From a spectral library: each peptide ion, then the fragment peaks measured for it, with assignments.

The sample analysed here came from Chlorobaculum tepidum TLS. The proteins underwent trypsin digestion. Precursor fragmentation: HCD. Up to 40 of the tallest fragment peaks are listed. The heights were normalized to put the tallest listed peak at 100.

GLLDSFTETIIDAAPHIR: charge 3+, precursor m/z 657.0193
183.15 / 7
185.17 / 7
197.13 / 10 (int. TI-H2O)
201.12 / 12 (int. LD-CO)
203.10 / 6 (int. TE-CO)
207.11 / 9 (int. SF-CO)
213.09 / 9 (int. TE-H2O)
215.14 / 20 (int. TI)
227.18 / 6 (int. LL)
229.12 / 19 (int. LD)
231.10 / 11 (int. TE)
235.11 / 9 (int. SF)
243.13 / 15
284.17 / 7
284.20 / 10 (b(3))
288.20 / 6 (y(2))
300.16 / 6 (int. IDA)
314.13 / 10 (int. TET-H2O)
316.15 / 8 (int. LDS)
326.17 / 7
332.12 / 9
332.15 / 7 (int. TET)
341.22 / 11
427.22 / 8
447.19 / 7
505.29 / 9 (y(4)-NH3)
522.31 / 72 (y(4))
593.35 / 27 (y(5))
664.39 / 50 (y(6))
670.87 / 8
747.42 / 6
776.35 / 11
779.42 / 100 (y(7))
878.46 / 11
892.42 / 6
892.50 / 95 (y(8))
1005.58 / 35 (y(9))
1106.63 / 30 (y(10))
1235.68 / 17 (y(11))
1336.72 / 7 (y(12))
Confidence: near certain

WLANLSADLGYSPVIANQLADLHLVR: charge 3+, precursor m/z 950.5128
185.13 / 16 (int. LA)
186.09 / 24 (int. AN)
187.14 / 13
197.13 / 53 (int. PV)
200.14 / 14
201.12 / 13 (int. LS)
228.13 / 14 (int. NL)
254.15 / 15
255.15 / 36
272.18 / 87 (a(2))
274.10 / 14 (int. SAD)
274.19 / 13 (y(2))
284.16 / 15 (int. SPV)
299.17 / 31 (int. LAN)
300.17 / 36 (b(2))
310.21 / 16 (int. PVI)
371.21 / 19 (b(3))
387.19 / 14 (int. LSAD)
387.27 / 24 (y(3))
440.23 / 22
470.33 / 31
485.25 / 12 (b(4))
524.33 / 28 (y(4))
606.37 / 13
637.41 / 83 (y(5))
668.34 / 16 (b(6)-NH3)
752.44 / 14 (y(6))
823.48 / 64 (y(7))
912.46 / 17
936.56 / 60 (y(8))
967.55 / 19
1002.76 / 14
1064.62 / 29 (y(9))
1178.66 / 71 (y(10))
1249.70 / 100 (y(11))
1289.66 / 12
1362.78 / 58 (y(12))
1558.91 / 93 (y(14))
1645.94 / 43 (y(15))
1823.93 / 15
Confidence: near certain

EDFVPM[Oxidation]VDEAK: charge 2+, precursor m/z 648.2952
181.10 / 4
199.07 / 10
217.08 / 7 (a(2))
218.15 / 9 (y(2))
219.15 / 11
227.07 / 21 (b(2)-H2O)
245.08 / 71 (b(2))
245.09 / 12 (int. PM[Oxidation])
263.10 / 3 (int. DF)
328.13 / 4
329.18 / 5 (y(3)-H2O)
344.16 / 9 (int. VPM[Oxidation])
346.14 / 12
347.19 / 7 (y(3))
371.19 / 7 (y(7)-CH4SO²⁺)
374.14 / 12 (b(3)-H2O)
392.15 / 35 (b(3))
395.19 / 7
403.19 / 23 (y(7)²⁺)
427.20 / 3
445.21 / 5
459.19 / 12 (int. PM[Oxidation]VD)
462.22 / 11 (y(4))
517.77 / 11
524.23 / 9
561.29 / 12 (y(5))
588.23 / 10 (int. PM[Oxidation]VDE)
595.27 / 5
644.33 / 5 (y(6)-CH4SO)
659.27 / 5 (int. PM[Oxidation]VDEA)
708.32 / 6 (y(6))
714.35 / 3
723.37 / 4
741.30 / 3
741.38 / 100 (y(7)-CH4SO)
805.38 / 94 (y(7))
840.44 / 7 (y(8)-CH4SO)
904.44 / 8 (y(8))
937.47 / 6
1034.53 / 4
Confidence: near certain

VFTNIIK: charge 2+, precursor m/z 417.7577
185.13 / 29
187.14 / 77
197.13 / 11
199.07 / 13
199.18 / 13
200.14 / 17
211.14 / 11
215.14 / 46
216.10 / 100
219.15 / 94 (a(2))
226.08 / 37
227.07 / 13
228.13 / 16
230.13 / 11
231.11 / 20
235.12 / 11
244.09 / 15
247.14 / 13 (b(2))
260.20 / 54 (y(2))
268.17 / 18
286.10 / 19
286.18 / 15 (y(5)-NH3²⁺)
329.18 / 71 (int. TNI)
331.13 / 12
345.16 / 26 (int. FTN-H2O)
346.97 / 12
357.25 / 54
363.17 / 43 (int. FTN)
373.28 / 14 (y(3))
437.74 / 13
448.26 / 27
476.25 / 25 (int. FTNI)
487.33 / 12 (y(4))
588.37 / 66 (y(5))
628.31 / 11
657.40 / 13
714.41 / 11
717.43 / 17 (y(6)-H2O)
735.44 / 53 (y(6))
737.36 / 16
Confidence: near certain

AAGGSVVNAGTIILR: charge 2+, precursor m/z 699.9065
186.09 / 5 (int. NA)
197.13 / 9 (int. TI-H2O)
199.11 / 4
215.14 / 14 (int. TI)
225.12 / 7
243.13 / 13
254.15 / 6
255.11 / 5
255.14 / 5
257.12 / 8 (b(4))
273.12 / 5 (int. AGGS)
283.14 / 7
288.20 / 6 (y(2))
301.15 / 4 (int. GGSV)
311.17 / 6
326.15 / 15 (b(5)-H2O)
344.16 / 8 (b(5))
354.17 / 6
372.18 / 8
380.19 / 7
397.22 / 6
401.29 / 5 (y(3))
415.23 / 8 (a(6))
425.21 / 14 (b(6)-H2O)
443.23 / 6 (b(6))
514.37 / 6 (y(4))
672.44 / 38 (y(6))
705.38 / 7
739.40 / 5
743.48 / 29 (y(7))
840.49 / 8 (y(8)-NH3)
842.51 / 5
857.52 / 93 (y(8))
888.50 / 6
956.59 / 100 (y(9))
967.55 / 6
1055.66 / 26 (y(10))
1142.69 / 11 (y(11))
1199.71 / 6 (y(12))
1256.73 / 12 (y(13))
Confidence: near certain